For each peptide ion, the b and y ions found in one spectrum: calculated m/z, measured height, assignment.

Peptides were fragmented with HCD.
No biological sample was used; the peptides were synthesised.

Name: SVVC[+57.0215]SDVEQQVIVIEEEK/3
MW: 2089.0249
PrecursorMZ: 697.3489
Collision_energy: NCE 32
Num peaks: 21
147.113 57 y1
187.108 80 b2
267.624 5 y4^2+
276.155 19 y2
286.176 29 b3
373.700 7 y6^2+
405.198 36 y3
430.242 8 y7^2+
533.239 6 b5
534.241 26 y4
647.325 55 y5
648.266 28 b6
746.393 99 y6
747.334 12 b7
859.477 100 y7
876.377 26 b8
958.546 12 y8
1086.604 9 y9
1132.494 10 b10
1231.562 6 b11
1343.705 2 y11

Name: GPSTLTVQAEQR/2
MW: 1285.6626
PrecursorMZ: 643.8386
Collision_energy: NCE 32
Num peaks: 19
155.081 26 b2
175.119 41 y1
242.114 7 b3
303.178 9 y2
343.161 10 b4
432.220 11 y3
456.245 7 b5
503.257 20 y4
523.285 1 y9^2+
557.293 3 b6
615.328 5 y11^2+
631.316 32 y5
656.361 4 b7
730.384 33 y6
831.432 100 y7
944.516 29 y8
984.500 1 b10
1045.564 15 y9
1132.596 22 y10

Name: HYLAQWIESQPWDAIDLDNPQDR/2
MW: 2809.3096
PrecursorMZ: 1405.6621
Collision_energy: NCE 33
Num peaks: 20
175.119 50 y1
290.146 7 y2
301.130 96 b2
414.214 28 b3
485.251 32 b4
515.257 35 y4
613.309 24 b5
629.300 100 y5
799.389 23 b6
857.411 40 y7
912.473 16 b7
972.438 13 y8
1041.515 9 b8
1085.522 7 y9
1128.547 5 b9
1156.559 28 y10
1256.606 9 b10
1554.718 30 y13
1769.809 6 y15
1898.852 4 y16

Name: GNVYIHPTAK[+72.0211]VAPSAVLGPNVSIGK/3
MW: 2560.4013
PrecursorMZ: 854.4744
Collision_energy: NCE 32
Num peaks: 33
136.074 62 immonium Y
147.113 25 y1
159.113 10 y3^2+
172.072 12 b2
204.134 19 y2
271.140 20 b3
317.218 6 y3
404.250 19 y4
434.203 11 b4
442.764 3 y9^2+
477.246 3 b9^2+
492.298 8 y10^2+
503.319 8 y5
577.304 20 b10^2+
619.859 17 y13^2+
626.838 1 b11^2+
662.356 9 b12^2+
684.346 21 b6
714.414 18 y7
754.399 13 b14^2+
771.436 100 y8
789.917 1 b15^2+
839.452 3 b16^2+
840.488 3 y17^2+
884.520 58 y9
924.504 4 b18^2+
983.588 17 y10
1153.600 13 b10
1179.644 4 b23^2+
1238.710 41 y13
1252.668 14 b11
1323.706 34 b12
1677.896 1 b16

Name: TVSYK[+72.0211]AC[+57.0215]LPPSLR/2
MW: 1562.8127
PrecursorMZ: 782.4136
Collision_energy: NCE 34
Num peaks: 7
175.119 100 y1
201.123 6 b2
288.155 3 b3
288.203 3 y2
375.235 3 y3
569.341 12 y5
682.425 3 y6

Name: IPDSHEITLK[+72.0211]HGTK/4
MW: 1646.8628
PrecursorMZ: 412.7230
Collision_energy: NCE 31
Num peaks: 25
147.113 100 y1
211.144 83 b2
248.160 5 y2
275.635 2 b5^2+
321.682 1 y5^2+
326.171 25 b3
412.563 7 y10^3+
428.748 1 y7^2+
441.574 1 y11^3+
442.241 6 y4
479.916 4 y12^3+
485.290 2 y8^2+
512.267 22 y13^3+
550.262 46 b5
618.341 2 y10^2+
642.357 10 y5
661.857 2 y11^2+
679.305 40 b6
719.370 8 y12^2+
751.386 1 b13^2+
755.441 5 y6
856.489 11 y7
893.436 1 b8
969.573 1 y8
1098.615 1 y9

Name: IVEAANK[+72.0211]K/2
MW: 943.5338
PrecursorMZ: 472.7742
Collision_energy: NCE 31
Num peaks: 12
147.113 7 y1
213.160 36 b2
266.658 1 y4^2+
302.177 2 y5^2+
342.202 7 b3
347.229 12 y2
416.232 7 y7^2+
461.272 16 y3
532.309 17 y4
603.346 31 y5
732.389 100 y6
831.457 31 y7

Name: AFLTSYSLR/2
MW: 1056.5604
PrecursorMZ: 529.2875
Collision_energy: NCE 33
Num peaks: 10
175.119 27 y1
219.113 48 b2
288.203 19 y2
332.197 5 b3
375.235 7 y3
538.298 16 y4
625.330 45 y5
726.378 100 y6
839.462 70 y7
986.531 2 y8

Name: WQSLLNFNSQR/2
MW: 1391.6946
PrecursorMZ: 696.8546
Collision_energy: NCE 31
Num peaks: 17
175.119 35 y1
303.178 2 y2
315.145 26 b2
326.164 2 y5^2+
383.186 8 y6^2+
390.210 10 y3
402.177 16 b3
496.270 3 y8^2+
504.252 12 y4
628.345 1 b5
651.321 18 y5
765.364 55 y6
878.448 38 y7
991.532 25 y8
1003.500 1 b8
1078.564 100 y9
1206.623 8 y10

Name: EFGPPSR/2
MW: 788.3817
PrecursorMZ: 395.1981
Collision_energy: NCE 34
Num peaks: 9
175.119 41 y1
228.632 23 y4^2+
257.143 1 y5^2+
262.151 12 y2
277.118 1 b2
359.204 100 y3
456.257 31 y4
513.278 86 y5
660.346 4 y6

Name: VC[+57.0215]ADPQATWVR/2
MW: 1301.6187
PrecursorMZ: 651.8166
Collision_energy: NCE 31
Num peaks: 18
175.119 16 y1
260.106 34 b2
274.187 2 y2
331.143 9 b3
429.235 13 y7^2+
446.170 10 b4
460.267 5 y3
486.749 2 y8^2+
561.314 8 y4
602.282 6 y10^2+
632.352 13 y5
671.282 1 b6
742.319 1 b7
760.410 4 y6
857.463 100 y7
972.490 21 y8
1043.527 30 y9
1203.557 3 y10

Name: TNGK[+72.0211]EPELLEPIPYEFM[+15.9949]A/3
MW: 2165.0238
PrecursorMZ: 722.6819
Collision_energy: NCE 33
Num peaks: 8
237.090 24 y2
384.159 13 y3
473.235 12 b4
602.278 27 b5
773.317 100 y6
828.373 61 b7
941.457 79 b8
983.454 18 y8

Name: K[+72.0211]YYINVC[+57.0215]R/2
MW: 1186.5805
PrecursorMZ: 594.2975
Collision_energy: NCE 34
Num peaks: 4
175.119 100 y1
274.634 14 y4^2+
364.187 18 b2
527.250 29 b3